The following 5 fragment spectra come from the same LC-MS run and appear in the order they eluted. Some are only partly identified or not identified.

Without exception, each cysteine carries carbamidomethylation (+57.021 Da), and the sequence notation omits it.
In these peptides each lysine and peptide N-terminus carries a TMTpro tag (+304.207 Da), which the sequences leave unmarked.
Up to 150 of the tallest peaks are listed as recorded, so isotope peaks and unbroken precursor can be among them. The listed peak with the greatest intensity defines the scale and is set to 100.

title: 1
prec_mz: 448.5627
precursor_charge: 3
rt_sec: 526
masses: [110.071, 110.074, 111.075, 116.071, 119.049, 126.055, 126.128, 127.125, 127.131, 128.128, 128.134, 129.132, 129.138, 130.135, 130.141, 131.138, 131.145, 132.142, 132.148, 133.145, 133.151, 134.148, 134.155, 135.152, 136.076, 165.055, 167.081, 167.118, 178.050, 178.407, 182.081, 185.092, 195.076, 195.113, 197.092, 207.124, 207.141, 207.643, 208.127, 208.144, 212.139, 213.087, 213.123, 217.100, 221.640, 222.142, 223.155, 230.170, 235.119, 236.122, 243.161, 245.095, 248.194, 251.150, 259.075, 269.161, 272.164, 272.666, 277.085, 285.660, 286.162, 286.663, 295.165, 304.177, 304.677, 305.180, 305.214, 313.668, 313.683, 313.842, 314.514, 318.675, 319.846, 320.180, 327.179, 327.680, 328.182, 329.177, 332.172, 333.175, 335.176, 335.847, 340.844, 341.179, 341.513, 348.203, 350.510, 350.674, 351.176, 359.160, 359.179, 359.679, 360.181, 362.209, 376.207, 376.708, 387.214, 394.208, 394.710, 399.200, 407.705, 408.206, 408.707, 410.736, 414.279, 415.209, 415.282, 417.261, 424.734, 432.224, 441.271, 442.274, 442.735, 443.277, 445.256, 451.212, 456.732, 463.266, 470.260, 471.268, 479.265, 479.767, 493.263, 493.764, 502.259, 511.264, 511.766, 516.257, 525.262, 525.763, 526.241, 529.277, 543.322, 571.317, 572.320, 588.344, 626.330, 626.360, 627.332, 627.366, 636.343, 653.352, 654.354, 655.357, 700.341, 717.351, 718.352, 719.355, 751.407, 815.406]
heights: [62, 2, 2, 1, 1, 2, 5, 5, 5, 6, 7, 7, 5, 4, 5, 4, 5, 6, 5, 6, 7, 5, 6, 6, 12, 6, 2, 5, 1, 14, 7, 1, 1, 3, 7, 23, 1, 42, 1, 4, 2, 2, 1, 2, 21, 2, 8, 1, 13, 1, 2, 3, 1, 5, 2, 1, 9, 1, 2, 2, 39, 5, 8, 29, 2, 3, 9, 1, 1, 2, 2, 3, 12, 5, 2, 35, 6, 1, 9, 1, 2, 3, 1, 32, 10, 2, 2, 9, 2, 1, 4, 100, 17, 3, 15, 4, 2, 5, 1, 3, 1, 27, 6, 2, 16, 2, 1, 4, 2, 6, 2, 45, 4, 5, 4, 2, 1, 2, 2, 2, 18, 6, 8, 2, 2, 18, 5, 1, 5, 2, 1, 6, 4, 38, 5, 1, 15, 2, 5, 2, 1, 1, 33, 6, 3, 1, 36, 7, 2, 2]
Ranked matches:
- HEM(ox)PPHIY - 99%
PTMs: oxidation on M3
Formula: C55[13C]7H91N13[15N]2O16S
Calculated mass: 1342.6664 Da
Precursor error: -0.1 ppm
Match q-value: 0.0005
Termini: one end was not made by the enzyme
Stretches of unproven order: none
What each peak is:
| m/z | ion |
|---|---|
| 110.071 | imm. H |
| 111.075 | imm. H isotope |
| 126.128 | reporter |
| 127.125 | reporter |
| 127.131 | reporter |
| 128.128 | reporter |
| 128.134 | reporter |
| 129.132 | reporter |
| 129.138 | reporter |
| 130.135 | reporter |
| 130.141 | reporter |
| 131.138 | reporter |
| 131.145 | reporter |
| 132.142 | reporter |
| 132.148 | reporter |
| 133.145 | reporter |
| 133.151 | reporter |
| 134.148 | reporter |
| 134.155 | reporter |
| 135.152 | reporter |
| 136.076 | imm. Y |
| 167.118 | internal PP-28 |
| 182.081 | y1 |
| 195.113 | internal PP |
| 207.124 | internal PH-28 |
| 208.127 | internal PH-28 isotope |
| 217.100 | internal M(ox)P-28 |
| 221.640 | b1^2 |
| 222.142 | b1^2 isotope |
| 223.155 | internal HI-28 |
| 235.119 | internal PH |
| 236.122 | internal PH isotope |
| 245.095 | internal M(ox)P |
| 251.150 | internal HI |
| 259.075 | internal EM(ox)-18 |
| 277.085 | internal EM(ox) |
| 286.162 | b2^2 |
| 286.663 | b2^2 isotope |
| 295.165 | y2 |
| 305.214 | whole tag |
| 313.668 | y5^2 |
| 332.172 | internal PPH |
| 333.175 | internal PPH isotope |
| 348.203 | internal PHI |
| 350.674 | b3-18^2 |
| 351.176 | b3-18^2 isotope |
| 359.679 | b3^2 |
| 360.181 | b3^2 isotope |
| 399.200 | b4-18^2 |
| 408.206 | b4^2 |
| 408.707 | b4^2 isotope |
| 414.279 | a1 |
| 415.282 | a1 isotope |
| 432.224 | y3 |
| 442.274 | b1 |
| 443.277 | b1 isotope |
| 445.256 | internal PPHI |
| 456.732 | b5^2 |
| 511.264 | y4-18 |
| 516.257 | b6-18^2 |
| 525.262 | b6^2 |
| 525.763 | b6^2 isotope |
| 529.277 | y4 |
| 543.322 | a2 |
| 571.317 | b2 |
| 572.320 | b2 isotope |
| 626.330 | y5 |
| 627.332 | y5 isotope |
| 654.354 | b3-64 |
| 655.357 | b3-64 isotope |
| 700.341 | b3-18 |
| 718.352 | b3 |
| 719.355 | b3 isotope |
| 751.407 | b4-64 |
| 815.406 | b4 |

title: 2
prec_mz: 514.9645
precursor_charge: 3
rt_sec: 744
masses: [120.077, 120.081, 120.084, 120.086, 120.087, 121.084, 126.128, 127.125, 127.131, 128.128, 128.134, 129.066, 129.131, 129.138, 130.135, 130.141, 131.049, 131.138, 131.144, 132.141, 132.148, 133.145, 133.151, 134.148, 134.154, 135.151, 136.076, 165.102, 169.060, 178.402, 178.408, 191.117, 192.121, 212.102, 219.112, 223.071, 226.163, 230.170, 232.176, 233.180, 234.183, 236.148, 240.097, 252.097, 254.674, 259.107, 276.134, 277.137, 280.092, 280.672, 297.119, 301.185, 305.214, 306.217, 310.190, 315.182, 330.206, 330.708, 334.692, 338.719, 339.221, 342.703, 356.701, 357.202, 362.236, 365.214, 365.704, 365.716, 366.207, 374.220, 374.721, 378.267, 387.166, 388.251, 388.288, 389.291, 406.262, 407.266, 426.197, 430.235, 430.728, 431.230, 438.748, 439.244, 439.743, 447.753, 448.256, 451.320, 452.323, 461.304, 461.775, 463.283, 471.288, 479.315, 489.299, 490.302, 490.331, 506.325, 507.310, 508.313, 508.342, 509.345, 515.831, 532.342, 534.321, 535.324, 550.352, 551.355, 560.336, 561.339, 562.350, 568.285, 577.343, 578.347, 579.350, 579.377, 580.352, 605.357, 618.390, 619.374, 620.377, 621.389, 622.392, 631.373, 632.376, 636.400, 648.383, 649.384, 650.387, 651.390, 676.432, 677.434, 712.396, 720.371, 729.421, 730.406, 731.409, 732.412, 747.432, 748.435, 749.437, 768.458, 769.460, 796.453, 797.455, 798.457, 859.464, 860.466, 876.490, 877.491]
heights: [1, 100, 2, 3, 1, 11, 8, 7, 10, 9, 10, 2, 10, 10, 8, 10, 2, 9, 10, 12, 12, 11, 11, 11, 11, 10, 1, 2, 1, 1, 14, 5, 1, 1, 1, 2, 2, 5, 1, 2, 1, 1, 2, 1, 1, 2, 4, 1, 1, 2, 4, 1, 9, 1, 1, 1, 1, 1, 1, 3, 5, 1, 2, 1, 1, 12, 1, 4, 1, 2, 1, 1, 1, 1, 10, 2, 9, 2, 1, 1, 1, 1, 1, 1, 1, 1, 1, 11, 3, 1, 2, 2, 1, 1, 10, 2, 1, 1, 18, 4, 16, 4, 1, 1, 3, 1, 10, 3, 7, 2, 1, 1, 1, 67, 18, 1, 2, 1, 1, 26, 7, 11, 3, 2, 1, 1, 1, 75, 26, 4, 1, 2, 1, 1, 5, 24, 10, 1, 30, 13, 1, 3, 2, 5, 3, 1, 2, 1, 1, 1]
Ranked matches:
- TTAAFQQ(-nh3)GK - 60%
- TTAAFQ(-nh3)QGK - 15%
- anything else - 25%
What each peak is (first sequence):
| m/z | ion |
|---|---|
| 120.081 | imm. F |
| 126.128 | reporter |
| 127.125 | reporter |
| 127.131 | reporter |
| 128.128 | reporter |
| 128.134 | reporter |
| 129.131 | reporter |
| 129.138 | reporter |
| 130.135 | reporter |
| 130.141 | reporter |
| 131.138 | reporter |
| 131.144 | reporter |
| 132.141 | reporter |
| 132.148 | reporter |
| 133.145 | reporter |
| 133.151 | reporter |
| 134.148 | reporter |
| 134.154 | reporter |
| 135.151 | reporter |
| 169.060 | internal Q(-nh3)G |
| 191.117 | internal AF-28 |
| 192.121 | internal AF-28 isotope |
| 212.102 | internal QQ(-nh3)-28 |
| 219.112 | internal AF |
| 226.163 | y1^2 |
| 240.097 | internal QQ(-nh3) |
| 254.674 | y2^2 |
| 276.134 | internal FQ |
| 277.137 | internal FQ isotope |
| 297.119 | internal QQ(-nh3)G |
| 305.214 | whole tag |
| 306.217 | whole tag isotope |
| 310.190 | y3^2 |
| 365.704 | y4-17^2 |
| 366.207 | y4-17^2 isotope |
| 374.220 | y4^2 |
| 374.721 | y4^2 isotope |
| 378.267 | a1 |
| 387.166 | internal FQQ(-nh3) |
| 406.262 | b1 |
| 407.266 | b1 isotope |
| 439.244 | y5-17^2 |
| 439.743 | y5-17^2 isotope |
| 447.753 | y5^2 |
| 448.256 | y5^2 isotope |
| 451.320 | y1 |
| 452.323 | y1 isotope |
| 479.315 | a2 |
| 489.299 | b2-18 |
| 490.302 | b2-18 isotope |
| 490.331 | y2-18 |
| 507.310 | b2 |
| 508.313 | b2 isotope |
| 508.342 | y2 |
| 509.345 | y2 isotope |
| 550.352 | a3 |
| 551.355 | a3 isotope |
| 560.336 | b3-18 |
| 561.339 | b3-18 isotope |
| 578.347 | b3 |
| 579.350 | b3 isotope |
| 580.352 | b3 2nd isotope |
| 619.374 | y3 |
| 620.377 | y3 isotope |
| 621.389 | a4 |
| 622.392 | a4 isotope |
| 631.373 | b4-18 |
| 632.376 | b4-18 isotope |
| 649.384 | b4 |
| 650.387 | b4 isotope |
| 651.390 | b4 2nd isotope |
| 729.421 | y4-18 |
| 730.406 | y4-17 |
| 731.409 | y4-17 isotope |
| 732.412 | y4-17 2nd isotope |
| 747.432 | y4 |
| 748.435 | y4 isotope |
| 749.437 | y4 2nd isotope |
| 768.458 | a5 |
| 769.460 | a5 isotope |
| 796.453 | b5 |
| 797.455 | b5 isotope |
| 798.457 | b5 2nd isotope |

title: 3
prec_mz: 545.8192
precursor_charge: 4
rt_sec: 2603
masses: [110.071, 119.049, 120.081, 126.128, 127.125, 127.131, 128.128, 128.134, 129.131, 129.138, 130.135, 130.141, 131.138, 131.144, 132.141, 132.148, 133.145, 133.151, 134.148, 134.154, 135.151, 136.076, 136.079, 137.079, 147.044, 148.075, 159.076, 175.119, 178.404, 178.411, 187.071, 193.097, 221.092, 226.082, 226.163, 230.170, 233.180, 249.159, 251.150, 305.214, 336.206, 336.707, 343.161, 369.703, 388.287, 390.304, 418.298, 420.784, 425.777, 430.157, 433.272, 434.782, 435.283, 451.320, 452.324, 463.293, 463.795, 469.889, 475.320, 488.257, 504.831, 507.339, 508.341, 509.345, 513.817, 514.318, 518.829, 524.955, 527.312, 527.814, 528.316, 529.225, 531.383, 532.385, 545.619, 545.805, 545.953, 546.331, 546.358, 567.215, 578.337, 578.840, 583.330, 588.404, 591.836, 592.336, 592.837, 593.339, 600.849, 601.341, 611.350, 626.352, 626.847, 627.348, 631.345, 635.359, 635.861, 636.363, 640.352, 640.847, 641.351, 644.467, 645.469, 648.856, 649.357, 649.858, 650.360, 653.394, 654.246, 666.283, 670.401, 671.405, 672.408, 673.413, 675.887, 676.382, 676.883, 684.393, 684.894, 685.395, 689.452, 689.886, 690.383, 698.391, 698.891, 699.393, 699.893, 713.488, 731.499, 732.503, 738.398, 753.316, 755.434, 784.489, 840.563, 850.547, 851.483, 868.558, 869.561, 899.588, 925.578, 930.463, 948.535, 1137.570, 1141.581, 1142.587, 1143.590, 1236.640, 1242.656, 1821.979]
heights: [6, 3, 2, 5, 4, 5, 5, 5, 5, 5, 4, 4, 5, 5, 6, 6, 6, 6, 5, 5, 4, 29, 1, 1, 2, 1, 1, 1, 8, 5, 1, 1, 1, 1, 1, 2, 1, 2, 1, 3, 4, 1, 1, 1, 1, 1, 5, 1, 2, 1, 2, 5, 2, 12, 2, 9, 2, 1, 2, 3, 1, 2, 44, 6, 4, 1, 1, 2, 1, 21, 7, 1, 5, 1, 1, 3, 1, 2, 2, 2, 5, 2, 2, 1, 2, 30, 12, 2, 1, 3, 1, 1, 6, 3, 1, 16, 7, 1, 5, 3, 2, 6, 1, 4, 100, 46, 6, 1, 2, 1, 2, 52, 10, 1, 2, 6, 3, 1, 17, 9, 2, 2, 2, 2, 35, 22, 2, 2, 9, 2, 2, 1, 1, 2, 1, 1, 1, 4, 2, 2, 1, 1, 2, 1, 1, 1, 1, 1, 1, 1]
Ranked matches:
- ILLSHGEENVIYGK - 99%
PTMs: only the fixed ones
Formula: C87[13C]14H164N20[15N]4O28
Calculated mass: 2179.2498 Da
Precursor error: -1.0 ppm
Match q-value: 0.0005
Protein match: Caspase-7 (CASP7, P55210)
Termini: one end was not made by the enzyme
Stretches of unproven order: none
What each peak is:
| m/z | ion |
|---|---|
| 110.071 | imm. H |
| 126.128 | reporter |
| 127.125 | reporter |
| 127.131 | reporter |
| 128.128 | reporter |
| 128.134 | reporter |
| 129.131 | reporter |
| 129.138 | reporter |
| 130.135 | reporter |
| 130.141 | reporter |
| 131.138 | reporter |
| 131.144 | reporter |
| 132.141 | reporter |
| 132.148 | reporter |
| 133.145 | reporter |
| 133.151 | reporter |
| 134.148 | reporter |
| 134.154 | reporter |
| 135.151 | reporter |
| 136.076 | imm. Y |
| 137.079 | imm. Y isotope |
| 159.076 | internal GE-28 |
| 187.071 | internal GE |
| 193.097 | internal YG-28 |
| 221.092 | internal YG |
| 226.163 | y1^2 |
| 305.214 | whole tag |
| 336.206 | y3^2 |
| 336.707 | y3^2 isotope |
| 343.161 | internal ENV |
| 390.304 | a1 |
| 418.298 | b1 |
| 425.777 | b5-18^2 |
| 430.157 | internal GEEN |
| 434.782 | b5^2 |
| 435.283 | b5^2 isotope |
| 451.320 | y1 |
| 452.324 | y1 isotope |
| 463.293 | b6^2 |
| 463.795 | b6^2 isotope |
| 508.341 | y2 |
| 509.345 | y2 isotope |
| 527.814 | b7^2 |
| 528.316 | b7^2 isotope |
| 531.383 | b2 |
| 532.385 | b2 isotope |
| 583.330 | b8-18^2 |
| 592.336 | b8^2 |
| 592.837 | b8^2 isotope |
| 593.339 | b8^2 2nd isotope |
| 640.352 | b9-18^2 |
| 644.467 | b3 |
| 645.469 | b3 isotope |
| 649.357 | b9^2 |
| 649.858 | b9^2 isotope |
| 650.360 | b9^2 2nd isotope |
| 653.394 | y3-18 |
| 671.405 | y3 |
| 672.408 | y3 isotope |
| 673.413 | y3 2nd isotope |
| 689.886 | b10-18^2 |
| 690.383 | b10-17^2 |
| 698.891 | b10^2 |
| 699.393 | b10^2 isotope |
| 699.893 | b10^2 2nd isotope |
| 713.488 | b4-18 |
| 731.499 | b4 |
| 732.503 | b4 isotope |
| 755.434 | b11^2 |
| 784.489 | y4 |
| 840.563 | a5 |
| 850.547 | b5-18 |
| 868.558 | b5 |
| 869.561 | b5 isotope |
| 925.578 | b6 |

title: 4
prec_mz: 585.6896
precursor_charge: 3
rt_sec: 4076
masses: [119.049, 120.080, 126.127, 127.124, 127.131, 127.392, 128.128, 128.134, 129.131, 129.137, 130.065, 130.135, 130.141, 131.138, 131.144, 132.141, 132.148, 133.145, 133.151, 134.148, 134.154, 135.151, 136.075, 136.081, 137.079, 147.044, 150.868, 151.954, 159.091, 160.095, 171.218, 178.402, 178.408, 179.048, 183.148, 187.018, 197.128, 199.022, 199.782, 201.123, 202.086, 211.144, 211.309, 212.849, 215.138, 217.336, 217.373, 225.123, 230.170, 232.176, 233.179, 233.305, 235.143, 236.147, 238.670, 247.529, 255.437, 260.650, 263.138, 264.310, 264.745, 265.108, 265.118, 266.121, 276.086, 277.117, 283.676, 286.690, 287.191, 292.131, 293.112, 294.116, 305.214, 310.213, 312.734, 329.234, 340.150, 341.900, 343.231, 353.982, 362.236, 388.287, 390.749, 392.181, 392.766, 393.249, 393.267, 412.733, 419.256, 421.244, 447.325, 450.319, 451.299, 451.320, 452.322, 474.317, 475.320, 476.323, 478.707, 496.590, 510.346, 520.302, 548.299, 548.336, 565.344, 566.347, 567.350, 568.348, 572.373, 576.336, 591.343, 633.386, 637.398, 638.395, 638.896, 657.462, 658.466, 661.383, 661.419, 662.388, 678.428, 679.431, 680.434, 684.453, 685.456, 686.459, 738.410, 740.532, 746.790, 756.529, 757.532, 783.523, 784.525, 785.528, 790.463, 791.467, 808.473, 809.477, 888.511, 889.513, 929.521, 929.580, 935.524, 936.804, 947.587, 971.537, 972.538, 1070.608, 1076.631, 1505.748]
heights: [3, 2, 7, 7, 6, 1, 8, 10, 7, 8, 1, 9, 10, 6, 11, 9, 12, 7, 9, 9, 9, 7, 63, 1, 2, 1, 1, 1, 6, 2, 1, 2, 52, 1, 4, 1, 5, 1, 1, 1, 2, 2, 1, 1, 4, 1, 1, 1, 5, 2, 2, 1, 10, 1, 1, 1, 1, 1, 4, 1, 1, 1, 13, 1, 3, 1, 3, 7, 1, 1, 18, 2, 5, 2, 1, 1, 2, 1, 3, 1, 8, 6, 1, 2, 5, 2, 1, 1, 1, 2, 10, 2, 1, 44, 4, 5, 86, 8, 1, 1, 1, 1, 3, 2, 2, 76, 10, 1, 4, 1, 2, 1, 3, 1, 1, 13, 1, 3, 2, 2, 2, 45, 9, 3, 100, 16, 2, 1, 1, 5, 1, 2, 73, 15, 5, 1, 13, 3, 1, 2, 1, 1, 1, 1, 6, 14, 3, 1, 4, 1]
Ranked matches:
- GIPIVYELDK - 99%
PTMs: only the fixed ones
Formula: C70[13C]14H137N13[15N]4O22
Calculated mass: 1754.0475 Da
Precursor error: -0.3 ppm
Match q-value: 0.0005
Termini: one end was not made by the enzyme
Stretches of unproven order: none
What each peak is:
| m/z | ion |
|---|---|
| 126.127 | reporter |
| 127.124 | reporter |
| 127.131 | reporter |
| 128.128 | reporter |
| 128.134 | reporter |
| 129.131 | reporter |
| 129.137 | reporter |
| 130.135 | reporter |
| 130.141 | reporter |
| 131.138 | reporter |
| 131.144 | reporter |
| 132.141 | reporter |
| 132.148 | reporter |
| 133.145 | reporter |
| 133.151 | reporter |
| 134.148 | reporter |
| 134.154 | reporter |
| 135.151 | reporter |
| 136.075 | imm. Y |
| 137.079 | imm. Y isotope |
| 183.148 | internal IP-28 |
| 211.144 | internal IP |
| 235.143 | internal VY-28 |
| 236.147 | internal VY-28 isotope |
| 263.138 | internal VY |
| 265.118 | internal YE-28 |
| 266.121 | internal YE-28 isotope |
| 283.676 | y2^2 |
| 293.112 | internal YE |
| 294.116 | internal YE isotope |
| 305.214 | whole tag |
| 310.213 | internal PIV |
| 362.236 | b1 |
| 392.181 | internal VYE |
| 447.325 | a2 |
| 451.320 | y1 |
| 452.322 | y1 isotope |
| 475.320 | b2 |
| 476.323 | b2 isotope |
| 548.336 | y2-18 |
| 566.347 | y2 |
| 567.350 | y2 isotope |
| 572.373 | b3 |
| 657.462 | a4 |
| 658.466 | a4 isotope |
| 661.419 | y3-18 |
| 679.431 | y3 |
| 680.434 | y3 isotope |
| 685.456 | b4 |
| 686.459 | b4 isotope |
| 756.529 | a5 |
| 757.532 | a5 isotope |
| 784.525 | b5 |
| 785.528 | b5 isotope |
| 790.463 | y4-18 |
| 791.467 | y4-18 isotope |
| 808.473 | y4 |
| 809.477 | y4 isotope |
| 929.580 | b6-18 |
| 947.587 | b6 |
| 971.537 | y5 |
| 972.538 | y5 isotope |
| 1070.608 | y6 |
| 1076.631 | b7 |

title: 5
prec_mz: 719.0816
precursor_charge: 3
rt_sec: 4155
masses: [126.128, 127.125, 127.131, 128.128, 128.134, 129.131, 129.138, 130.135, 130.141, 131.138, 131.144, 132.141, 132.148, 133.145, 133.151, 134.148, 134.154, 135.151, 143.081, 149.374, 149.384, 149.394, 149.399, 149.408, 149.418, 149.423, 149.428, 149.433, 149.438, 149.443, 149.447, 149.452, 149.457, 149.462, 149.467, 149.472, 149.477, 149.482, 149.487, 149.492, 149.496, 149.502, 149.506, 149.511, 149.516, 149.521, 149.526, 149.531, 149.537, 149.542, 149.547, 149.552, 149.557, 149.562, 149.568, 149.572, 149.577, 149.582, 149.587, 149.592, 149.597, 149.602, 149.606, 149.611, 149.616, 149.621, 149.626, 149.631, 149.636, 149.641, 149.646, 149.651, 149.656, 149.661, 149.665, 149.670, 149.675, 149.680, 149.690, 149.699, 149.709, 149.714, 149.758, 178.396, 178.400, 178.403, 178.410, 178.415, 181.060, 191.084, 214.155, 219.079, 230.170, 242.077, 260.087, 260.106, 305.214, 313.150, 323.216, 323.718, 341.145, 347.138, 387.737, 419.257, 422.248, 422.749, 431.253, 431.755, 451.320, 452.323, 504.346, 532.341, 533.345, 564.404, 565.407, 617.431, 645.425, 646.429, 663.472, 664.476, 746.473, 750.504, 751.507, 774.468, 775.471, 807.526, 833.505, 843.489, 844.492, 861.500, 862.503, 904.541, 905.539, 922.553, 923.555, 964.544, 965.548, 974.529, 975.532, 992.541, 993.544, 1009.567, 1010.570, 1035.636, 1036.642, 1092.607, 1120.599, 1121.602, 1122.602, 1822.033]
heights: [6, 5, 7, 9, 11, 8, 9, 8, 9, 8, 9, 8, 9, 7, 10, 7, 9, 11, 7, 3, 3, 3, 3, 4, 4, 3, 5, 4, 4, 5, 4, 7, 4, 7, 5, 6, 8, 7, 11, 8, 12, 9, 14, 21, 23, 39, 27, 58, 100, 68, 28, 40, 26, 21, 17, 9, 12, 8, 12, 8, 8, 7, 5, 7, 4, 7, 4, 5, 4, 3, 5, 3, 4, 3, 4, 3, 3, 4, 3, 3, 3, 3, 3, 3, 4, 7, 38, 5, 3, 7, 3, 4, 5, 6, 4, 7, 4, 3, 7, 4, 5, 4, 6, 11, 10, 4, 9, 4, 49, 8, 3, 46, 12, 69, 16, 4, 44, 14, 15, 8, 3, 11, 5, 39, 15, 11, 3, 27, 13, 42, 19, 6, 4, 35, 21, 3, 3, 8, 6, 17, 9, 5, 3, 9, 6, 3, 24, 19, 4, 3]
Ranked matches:
- NLIESMQIN(deam)GSVLK - 90%
PTMs: deamidation on N9
Formula: C82[13C]14H165N19[15N]4O29S
Calculated mass: 2154.2215 Da
Precursor error: +0.7 ppm
Protein match: Trifunctional purine biosynthetic protein adenosine-3 (GART, P22102)
Stretches of unproven order: none
What each peak is:
| m/z | ion |
|---|---|
| 126.128 | reporter |
| 127.125 | reporter |
| 127.131 | reporter |
| 128.128 | reporter |
| 128.134 | reporter |
| 129.131 | reporter |
| 129.138 | reporter |
| 130.135 | reporter |
| 130.141 | reporter |
| 131.138 | reporter |
| 131.144 | reporter |
| 132.141 | reporter |
| 132.148 | reporter |
| 133.145 | reporter |
| 133.151 | reporter |
| 134.148 | reporter |
| 134.154 | reporter |
| 135.151 | reporter |
| 242.077 | internal N(deam)GS-18 |
| 260.087 | internal N(deam)GS |
| 305.214 | whole tag |
| 347.138 | internal SMQ |
| 419.257 | b1 |
| 451.320 | y1 |
| 452.323 | y1 isotope |
| 504.346 | a2 |
| 532.341 | b2 |
| 533.345 | b2 isotope |
| 564.404 | y2 |
| 565.407 | y2 isotope |
| 617.431 | a3 |
| 645.425 | b3 |
| 646.429 | b3 isotope |
| 663.472 | y3 |
| 664.476 | y3 isotope |
| 746.473 | a4 |
| 750.504 | y4 |
| 751.507 | y4 isotope |
| 774.468 | b4 |
| 775.471 | b4 isotope |
| 807.526 | y5 |
| 833.505 | a5 |
| 843.489 | b5-18 |
| 844.492 | b5-18 isotope |
| 861.500 | b5 |
| 862.503 | b5 isotope |
| 904.541 | y6-18 |
| 905.539 | y6-18 isotope |
| 922.553 | y6 |
| 923.555 | y6 isotope |
| 964.544 | a6 |
| 965.548 | a6 isotope |
| 974.529 | b6-18 |
| 975.532 | b6-18 isotope |
| 992.541 | b6 |
| 993.544 | b6 isotope |
| 1035.636 | y7 |
| 1036.642 | y7 isotope |
| 1092.607 | a7 |
| 1120.599 | b7 |
| 1121.602 | b7 isotope |
| 1122.602 | b7 2nd isotope |

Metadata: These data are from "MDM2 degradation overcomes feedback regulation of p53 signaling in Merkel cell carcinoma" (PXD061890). Sample source (organism): Homo sapiens. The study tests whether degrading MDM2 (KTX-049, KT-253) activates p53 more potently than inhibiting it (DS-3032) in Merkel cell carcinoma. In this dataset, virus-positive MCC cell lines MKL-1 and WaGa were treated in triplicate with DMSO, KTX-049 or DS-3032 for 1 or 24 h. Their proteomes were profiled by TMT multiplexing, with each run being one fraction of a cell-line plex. The peptides come from proteins digested with trypsin. Note that the data were acquired on Orbitrap Fusion Lumos with HCD fragmentation.